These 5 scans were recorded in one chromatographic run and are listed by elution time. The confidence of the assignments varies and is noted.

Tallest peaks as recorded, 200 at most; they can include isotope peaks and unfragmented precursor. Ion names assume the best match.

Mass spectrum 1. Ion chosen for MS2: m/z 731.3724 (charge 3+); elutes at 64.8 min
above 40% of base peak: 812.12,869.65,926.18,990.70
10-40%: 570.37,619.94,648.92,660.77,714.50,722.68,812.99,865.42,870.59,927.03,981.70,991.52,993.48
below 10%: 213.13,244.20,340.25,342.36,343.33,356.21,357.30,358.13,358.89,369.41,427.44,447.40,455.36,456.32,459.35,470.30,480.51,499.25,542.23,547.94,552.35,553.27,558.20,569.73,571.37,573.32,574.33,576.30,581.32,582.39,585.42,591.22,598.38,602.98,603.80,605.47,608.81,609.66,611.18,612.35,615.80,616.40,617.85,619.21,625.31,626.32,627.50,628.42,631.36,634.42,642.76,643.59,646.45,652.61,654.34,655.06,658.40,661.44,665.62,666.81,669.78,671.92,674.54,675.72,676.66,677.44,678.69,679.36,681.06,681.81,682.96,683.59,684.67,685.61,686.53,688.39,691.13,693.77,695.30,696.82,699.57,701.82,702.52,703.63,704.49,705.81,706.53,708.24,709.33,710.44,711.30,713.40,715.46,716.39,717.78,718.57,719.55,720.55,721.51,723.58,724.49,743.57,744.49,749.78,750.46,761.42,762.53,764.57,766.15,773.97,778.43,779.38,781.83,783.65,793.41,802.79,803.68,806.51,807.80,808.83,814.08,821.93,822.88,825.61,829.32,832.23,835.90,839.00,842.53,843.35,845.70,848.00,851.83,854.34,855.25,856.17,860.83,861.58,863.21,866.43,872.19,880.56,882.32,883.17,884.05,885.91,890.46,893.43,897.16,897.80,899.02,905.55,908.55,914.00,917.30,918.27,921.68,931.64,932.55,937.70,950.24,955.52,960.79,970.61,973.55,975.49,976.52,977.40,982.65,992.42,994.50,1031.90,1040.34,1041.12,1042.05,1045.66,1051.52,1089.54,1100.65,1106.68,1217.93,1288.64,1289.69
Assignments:
686.53  y(6)
812.12  y(15)^2
869.65  y(16)^2
926.18  y(17)^2
990.70  y(18)^2
660.77  y(18)^3
213.13  b(2)
342.36  b(3)
455.36  b(4)
570.37  b(5)
955.52  b(9)
619.21  y(11)^2 or b(12)-H2O^2
456.32  b(4) 13C
571.37  b(5) 13C
Call: IVEIN[Deamidated]GTNIGNENHQQVVGR - 95%

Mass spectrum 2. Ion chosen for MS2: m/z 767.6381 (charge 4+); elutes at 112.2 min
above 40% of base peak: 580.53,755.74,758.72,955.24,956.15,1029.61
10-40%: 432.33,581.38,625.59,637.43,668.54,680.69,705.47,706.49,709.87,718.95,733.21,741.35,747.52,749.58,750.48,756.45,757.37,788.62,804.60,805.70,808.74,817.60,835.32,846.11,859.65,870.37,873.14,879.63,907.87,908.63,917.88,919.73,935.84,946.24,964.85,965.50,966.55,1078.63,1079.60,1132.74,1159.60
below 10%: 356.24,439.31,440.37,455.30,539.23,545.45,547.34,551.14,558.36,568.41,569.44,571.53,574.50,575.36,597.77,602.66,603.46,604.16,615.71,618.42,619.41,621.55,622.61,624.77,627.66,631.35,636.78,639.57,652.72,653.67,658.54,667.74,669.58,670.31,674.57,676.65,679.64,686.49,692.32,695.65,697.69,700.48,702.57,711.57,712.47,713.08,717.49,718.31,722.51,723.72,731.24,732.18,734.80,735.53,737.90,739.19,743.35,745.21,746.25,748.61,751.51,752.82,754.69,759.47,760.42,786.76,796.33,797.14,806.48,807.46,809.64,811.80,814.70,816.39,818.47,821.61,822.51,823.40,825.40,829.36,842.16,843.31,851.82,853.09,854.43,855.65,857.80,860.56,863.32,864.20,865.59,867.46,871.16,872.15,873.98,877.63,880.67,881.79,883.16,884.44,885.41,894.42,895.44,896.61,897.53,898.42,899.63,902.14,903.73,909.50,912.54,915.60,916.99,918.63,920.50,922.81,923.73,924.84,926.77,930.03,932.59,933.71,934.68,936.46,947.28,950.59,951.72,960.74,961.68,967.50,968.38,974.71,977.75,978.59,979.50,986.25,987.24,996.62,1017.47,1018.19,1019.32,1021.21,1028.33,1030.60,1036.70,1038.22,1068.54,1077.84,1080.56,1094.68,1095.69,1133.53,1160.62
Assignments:
547.34  y(5)
618.42  y(6)
705.47  y(7)
804.60  y(8)
1159.60  y(11)
580.53  y(11)^2
846.11  b(16)^2
919.73  b(17)^2
955.24  b(18)^2
1132.74  b(21)^2
755.74  b(21)^3
619.41  y(6) 13C
706.49  y(7) 13C
1160.62  y(11) 13C
Call: NGKPHISVEAN[Deamidated]GEEKVFAPEEVSAMVLGK - 45%; or N[Deamidated]GKPHISVEANGEEKVFAPEEVSAMVLGK - 40%; or something else - 15%

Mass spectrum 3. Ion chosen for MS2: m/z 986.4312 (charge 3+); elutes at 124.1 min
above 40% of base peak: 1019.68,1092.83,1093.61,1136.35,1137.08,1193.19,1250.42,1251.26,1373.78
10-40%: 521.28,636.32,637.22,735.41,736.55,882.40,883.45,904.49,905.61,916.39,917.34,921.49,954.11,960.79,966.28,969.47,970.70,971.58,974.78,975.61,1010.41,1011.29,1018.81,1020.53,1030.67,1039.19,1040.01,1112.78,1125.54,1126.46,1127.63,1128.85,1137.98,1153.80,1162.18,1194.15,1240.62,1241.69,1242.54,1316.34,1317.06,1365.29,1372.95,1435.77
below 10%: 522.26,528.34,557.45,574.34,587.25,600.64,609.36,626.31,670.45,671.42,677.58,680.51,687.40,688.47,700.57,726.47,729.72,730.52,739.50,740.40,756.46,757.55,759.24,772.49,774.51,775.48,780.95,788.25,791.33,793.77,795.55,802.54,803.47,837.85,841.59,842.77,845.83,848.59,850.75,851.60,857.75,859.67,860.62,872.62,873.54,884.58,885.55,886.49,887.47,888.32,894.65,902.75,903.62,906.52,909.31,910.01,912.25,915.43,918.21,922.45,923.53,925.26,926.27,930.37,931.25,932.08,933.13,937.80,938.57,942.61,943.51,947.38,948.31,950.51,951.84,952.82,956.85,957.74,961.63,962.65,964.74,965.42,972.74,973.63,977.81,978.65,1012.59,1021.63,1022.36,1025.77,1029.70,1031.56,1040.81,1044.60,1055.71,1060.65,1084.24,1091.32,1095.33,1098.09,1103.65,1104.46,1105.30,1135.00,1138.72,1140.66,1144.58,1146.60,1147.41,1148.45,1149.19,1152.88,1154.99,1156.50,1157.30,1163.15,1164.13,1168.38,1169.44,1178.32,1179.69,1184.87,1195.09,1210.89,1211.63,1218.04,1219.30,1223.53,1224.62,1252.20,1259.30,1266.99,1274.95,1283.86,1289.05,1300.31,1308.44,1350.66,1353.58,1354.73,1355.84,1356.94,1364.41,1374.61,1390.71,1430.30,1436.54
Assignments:
521.28  y(5)
636.32  y(6)
735.41  y(7)
882.40  y(8)
1125.54  y(10)
1240.62  y(11)
1092.83  y(18)^2
1136.35  y(19)^2
1250.42  y(21)^2
1372.95  y(23)^2
574.34  b(5)
687.40  b(6)
774.51  b(7)
921.49  b(8)
859.67  b(14)^2
1219.30  b(20)^2
904.49  b(8)-NH3
522.26  y(5) 13C
637.22  y(6) 13C
736.55  y(7) 13C
883.45  y(8) 13C
922.45  b(8) 13C
1126.46  y(10) 13C
Call: VNNMDLSFPHQC[Propionamide]FIDNEFVDSSDGR - 65%; or something else - 35%

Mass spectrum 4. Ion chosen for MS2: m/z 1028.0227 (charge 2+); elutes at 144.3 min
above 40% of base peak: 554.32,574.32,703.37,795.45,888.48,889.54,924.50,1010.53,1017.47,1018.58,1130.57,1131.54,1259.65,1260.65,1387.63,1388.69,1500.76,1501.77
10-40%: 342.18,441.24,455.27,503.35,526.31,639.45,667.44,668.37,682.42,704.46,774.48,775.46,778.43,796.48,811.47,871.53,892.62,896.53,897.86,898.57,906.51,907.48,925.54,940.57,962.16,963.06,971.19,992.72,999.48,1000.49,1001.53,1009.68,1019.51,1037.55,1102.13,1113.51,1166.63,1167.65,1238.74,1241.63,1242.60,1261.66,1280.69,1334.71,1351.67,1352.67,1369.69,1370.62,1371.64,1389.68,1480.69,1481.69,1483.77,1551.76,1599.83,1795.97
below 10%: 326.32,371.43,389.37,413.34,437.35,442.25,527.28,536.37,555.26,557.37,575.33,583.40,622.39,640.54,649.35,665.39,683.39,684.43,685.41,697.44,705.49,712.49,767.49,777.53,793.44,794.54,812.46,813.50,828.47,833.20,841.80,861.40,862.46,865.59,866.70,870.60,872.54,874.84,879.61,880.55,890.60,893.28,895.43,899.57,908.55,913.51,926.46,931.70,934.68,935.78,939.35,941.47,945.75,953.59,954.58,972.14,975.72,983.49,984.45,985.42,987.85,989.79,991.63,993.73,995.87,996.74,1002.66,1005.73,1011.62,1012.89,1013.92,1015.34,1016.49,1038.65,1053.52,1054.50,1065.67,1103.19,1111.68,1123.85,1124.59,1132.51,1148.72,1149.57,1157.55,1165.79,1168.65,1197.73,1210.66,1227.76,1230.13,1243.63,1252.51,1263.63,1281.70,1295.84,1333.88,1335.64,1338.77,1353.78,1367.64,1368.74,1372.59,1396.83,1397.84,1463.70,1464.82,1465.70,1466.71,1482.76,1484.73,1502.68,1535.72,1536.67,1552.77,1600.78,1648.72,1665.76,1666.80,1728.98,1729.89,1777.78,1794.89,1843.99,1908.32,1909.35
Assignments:
389.37  y(3)
503.35  y(4)
574.32  y(5)
703.37  y(6)
774.48  y(7)
888.48  y(8)
1017.47  y(9)
1130.57  y(10)
1259.65  y(11)
1387.63  y(12)
1500.76  y(13)
1599.83  y(14)
1728.98  y(15)
1843.99  y(16)
971.19  y(17)^2
326.32  b(3)
455.27  b(4)
554.32  b(5)
667.44  b(6)
795.45  b(7)
924.50  b(8)
1037.55  b(9)
1166.63  b(10)
1280.69  b(11)
1351.67  b(12)
1480.69  b(13)
1551.76  b(14)
1665.76  b(15)
1794.89  b(16)
557.37  y(5)-NH3
1241.63  y(11)-H2O
1369.69  y(12)-H2O
1370.62  y(12)-NH3
1483.77  y(13)-NH3
536.37  b(5)-H2O
649.35  b(6)-H2O
777.53  b(7)-H2O
778.43  b(7)-NH3
906.51  b(8)-H2O
907.48  b(8)-NH3
1263.63  b(11)-NH3
1334.71  b(12)-NH3
1463.70  b(13)-NH3
1648.72  b(15)-NH3
1777.78  b(16)-NH3
526.31  a(5)
639.45  a(6)
767.49  a(7)
896.53  a(8)
685.41  y(6)-H2O or y(12)-H2O^2
555.26  b(5) 13C
575.33  y(5) 13C
668.37  b(6) 13C
704.46  y(6) 13C
775.46  y(7) 13C
796.48  b(7) 13C
889.54  y(8) 13C
908.55  b(8)-NH3 13C
925.54  b(8) 13C
1038.65  b(9) 13C
1131.54  y(10) 13C
1167.65  b(10) 13C
1260.65  y(11) 13C
1281.70  b(11) 13C
1335.64  b(12)-NH3 13C
1371.64  y(12)-NH3 13C
1388.69  y(12) 13C
1464.82  b(13)-NH3 13C
1481.69  b(13) 13C
1484.73  y(13)-NH3 13C
1501.77  y(13) 13C
1552.77  b(14) 13C
1600.78  y(14) 13C
1666.80  b(15) 13C
1729.89  y(15) 13C
1795.97  b(16) 13C
Call: LPDEVLQEIENAEANELK picked at isotope +1 - 99%

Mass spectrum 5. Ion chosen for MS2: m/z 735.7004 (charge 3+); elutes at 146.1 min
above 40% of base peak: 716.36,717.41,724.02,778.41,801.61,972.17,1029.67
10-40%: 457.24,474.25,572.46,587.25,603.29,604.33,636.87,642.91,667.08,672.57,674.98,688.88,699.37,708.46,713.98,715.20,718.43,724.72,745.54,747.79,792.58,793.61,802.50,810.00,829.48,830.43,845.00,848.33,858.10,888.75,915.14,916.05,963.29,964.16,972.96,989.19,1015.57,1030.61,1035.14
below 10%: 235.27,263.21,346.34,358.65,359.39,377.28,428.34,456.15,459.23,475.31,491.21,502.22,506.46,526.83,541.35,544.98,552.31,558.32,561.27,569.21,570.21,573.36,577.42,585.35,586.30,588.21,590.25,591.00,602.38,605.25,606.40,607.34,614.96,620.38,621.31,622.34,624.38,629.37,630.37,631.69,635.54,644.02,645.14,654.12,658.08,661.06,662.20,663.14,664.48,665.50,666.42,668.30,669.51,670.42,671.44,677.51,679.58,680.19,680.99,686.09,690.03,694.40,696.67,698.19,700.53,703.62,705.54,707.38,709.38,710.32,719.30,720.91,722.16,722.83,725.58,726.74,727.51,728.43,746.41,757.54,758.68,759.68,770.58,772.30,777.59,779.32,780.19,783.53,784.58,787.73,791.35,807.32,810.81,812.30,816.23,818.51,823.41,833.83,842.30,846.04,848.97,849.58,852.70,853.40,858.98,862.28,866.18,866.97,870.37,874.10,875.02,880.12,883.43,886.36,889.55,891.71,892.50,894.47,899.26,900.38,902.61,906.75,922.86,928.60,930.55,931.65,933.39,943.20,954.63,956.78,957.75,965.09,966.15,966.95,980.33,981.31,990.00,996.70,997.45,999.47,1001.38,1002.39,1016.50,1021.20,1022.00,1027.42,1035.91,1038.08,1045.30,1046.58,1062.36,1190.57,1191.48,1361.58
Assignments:
474.25  y(4)
603.29  y(5)
716.36  y(6)
829.48  y(7)
1015.57  y(8)
636.87  y(10)^2
672.57  y(11)^2
801.61  y(13)^2
858.10  y(14)^2
915.14  y(15)^2
972.17  y(16)^2
1029.67  y(17)^2
491.21  b(4)
862.28  b(7)
933.39  b(8)
1062.36  b(9)
1190.57  b(10)
688.88  b(11)^2
745.54  b(12)^2
457.24  y(4)-NH3
699.37  y(6)-NH3
848.97  y(14)-H2O^2
715.20  b(6)-H2O
572.46  y(9)^2 or y(14)^3
475.31  y(4) 13C
830.43  y(7) 13C
1016.50  y(8) 13C
1191.48  b(10) 13C
Call: FN[Deamidated]NNLEEAEKWLIEQAQK - 75%; or FNN[Deamidated]NLEEAEKWLIEQAQK - 15%; or FNNN[Deamidated]LEEAEKWLIEQAQK - 5%

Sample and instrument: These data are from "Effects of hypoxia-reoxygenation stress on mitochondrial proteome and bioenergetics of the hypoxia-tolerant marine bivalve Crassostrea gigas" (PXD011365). Sample species: Magallana gigas. Recorded for this sample: material: gill mitochondria; extract: phosphoprotein-enriched mitochondrial proteins. Digestion enzyme: trypsin. Acquired with CID fragmentation. Fragment m/z values are accurate only to about 0.5.